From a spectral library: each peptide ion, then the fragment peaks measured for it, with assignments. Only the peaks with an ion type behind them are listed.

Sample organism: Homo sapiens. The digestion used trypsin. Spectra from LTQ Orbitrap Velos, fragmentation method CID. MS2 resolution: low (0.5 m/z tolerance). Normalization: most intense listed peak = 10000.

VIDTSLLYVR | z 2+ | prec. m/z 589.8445
[1079.7, 753] = y9,
[1004.7, 850] = b9,
[967.6, 3760] = y8 M+1,
[966.6, 10000] = y8,
[906.6, 489] = b8 M+1,
[905.5, 817] = b8,
[852.8, 468] = y7 M+1,
[851.6, 2008] = y7,
[751.6, 1476] = y6 M+1,
[750.5, 2439] = y6,
[742.5, 3542] = b7,
[724.4, 597] = b7-H2O,
[663.5, 1954] = y5,
[630.5, 399] = b6 M+1,
[629.4, 2417] = b6,
[611.4, 492] = b6-H2O,
[581.1, 6284] = precursor-H2O(2+),
[551.5, 668] = y4 M+1,
[550.3, 3425] = y4,
[540.4, 485] = y9(2+),
[516.5, 1458] = b5,
[438.2, 726] = y3 M+1,
[437.3, 4780] = y3,
[430.3, 290] = b4 M+1,
[429.2, 1704] = b4,
[328.3, 923] = b3,
[274.1, 941] = y2,
[213.1, 1224] = b2,
[185.3, 1643] = a2
Confidence: 0.99

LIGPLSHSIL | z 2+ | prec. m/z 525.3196
[936.8, 235] = y9,
[919.8, 694] = b9 M+1,
[918.7, 1187] = b9,
[824.5, 3560] = y8 M+1,
[823.5, 10000] = y8,
[806.8, 576] = b8 M+1,
[805.7, 865] = b8,
[767.6, 372] = y7 M+1,
[766.6, 1223] = y7,
[718.7, 297] = b7,
[563.5, 254] = b6-H2O,
[556.4, 731] = y5,
[516.1, 6699] = precursor-H2O(2+),
[494.5, 247] = b5,
[469.5, 936] = y4,
[412.3, 1489] = y8(2+),
[284.5, 235] = b3,
[227.1, 2166] = b2,
[199.1, 2341] = a2
Confidence: 0.99

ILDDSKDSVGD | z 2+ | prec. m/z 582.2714
[1050.6, 620] = y10,
[974.7, 703] = b9 M+1,
[973.6, 1992] = b9,
[938.4, 3499] = y9 M+1,
[937.5, 10000] = y9,
[822.5, 1573] = y8,
[708.5, 705] = y7 M+1,
[707.3, 1726] = y7,
[620.3, 1016] = y6,
[573.2, 6235] = precursor-H2O(2+),
[516.0, 1240] = b10(2+),
[487.3, 601] = b9(2+),
[457.2, 751] = b4,
[342.2, 592] = b3,
[227.1, 1458] = b2
Confidence: 0.99